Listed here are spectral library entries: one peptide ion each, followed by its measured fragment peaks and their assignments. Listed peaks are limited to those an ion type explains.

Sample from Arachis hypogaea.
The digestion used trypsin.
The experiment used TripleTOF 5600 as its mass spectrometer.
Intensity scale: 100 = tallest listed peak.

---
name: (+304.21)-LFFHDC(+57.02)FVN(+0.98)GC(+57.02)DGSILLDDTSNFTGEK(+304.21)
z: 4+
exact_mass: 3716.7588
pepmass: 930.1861
mz_array: [110.071, 418.294, 451.313, 562.772, 565.364, 636.307, 637.388, 712.433, 738.419, 743.351, 885.490, 909.386, 937.920, 964.524, 999.520, 1271.616, 1370.691, 1542.737, 1943.807, 2056.937]
intensity_array: [17, 59, 100, 26, 29, 35, 25, 24, 30, 13, 16, 14, 12, 28, 15, 21, 33, 17, 39, 19]
assignment: ["imm. H", "b1", "y1", "b6(2+)", "b2", "b7(2+)", "y3", "b3", "y4", "b9(2+)", "y5", "b12(2+)", "b13(2+)", "b5", "y16-H2O(2+)", "b7", "b8", "b10", "b14-H2O", "b15-H2O"]
Match probability: 0.98

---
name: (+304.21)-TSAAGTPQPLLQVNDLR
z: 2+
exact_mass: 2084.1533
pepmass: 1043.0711
mz_array: [175.117, 288.201, 305.213, 406.260, 475.284, 493.280, 546.323, 616.336, 635.365, 775.433, 1018.539, 1034.057, 1034.585, 1067.611, 1292.735, 1341.757, 1450.796, 2085.161]
intensity_array: [3, 3, 6, 4, 4, 3, 5, 3, 4, 9, 7, 9, 5, 5, 4, 2, 6, 100]
assignment: ["y1", "y2", "whole tag", "b1", "b2-H2O", "b2", "b3-H2O", "y5", "b4", "b6-H2O", "b8", "precursor-H2O(2+)", "precursor-NH3(2+)", "y9", "y11", "b11", "y13", "precursor"]
Match probability: 0.99

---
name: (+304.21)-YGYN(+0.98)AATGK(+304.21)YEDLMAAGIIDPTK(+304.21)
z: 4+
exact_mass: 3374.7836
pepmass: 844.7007
mz_array: [104.054, 136.078, 171.111, 305.212, 451.318, 468.266, 525.298, 552.366, 649.409, 660.370, 764.437, 803.394, 877.539, 971.979, 1028.495, 1094.036, 1129.557, 1165.063, 1193.589, 1194.082, 1250.129, 2056.084, 2240.129]
intensity_array: [6, 8, 7, 11, 28, 18, 12, 15, 100, 7, 17, 28, 26, 28, 7, 16, 13, 7, 14, 23, 7, 19, 9]
assignment: ["imm. M", "imm. Y", "int GI", "whole tag", "y1", "b1", "b2", "y2", "y3", "a3", "y4", "b4", "y5", "b12(2+)", "b7-H2O", "b14(2+)", "b15(2+)", "b16(2+)", "b17(2+)", "b17(2+)+i", "b18(2+)", "b13", "b15-H2O"]
Match probability: 0.95

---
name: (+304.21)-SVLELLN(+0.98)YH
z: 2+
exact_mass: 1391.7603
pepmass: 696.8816
mz_array: [110.072, 136.076, 156.078, 301.130, 305.213, 319.139, 392.236, 434.159, 463.310, 473.297, 491.308, 547.249, 604.396, 733.436, 846.515, 1074.628, 1392.751]
intensity_array: [61, 48, 100, 26, 46, 43, 13, 26, 16, 14, 28, 23, 40, 57, 29, 19, 81]
assignment: ["imm. H", "imm. Y", "y1", "y2-H2O", "whole tag", "y2", "b1", "y3", "a2", "b2-H2O", "b2", "y4", "b3", "b4", "b5", "b7", "precursor"]
Match probability: 0.99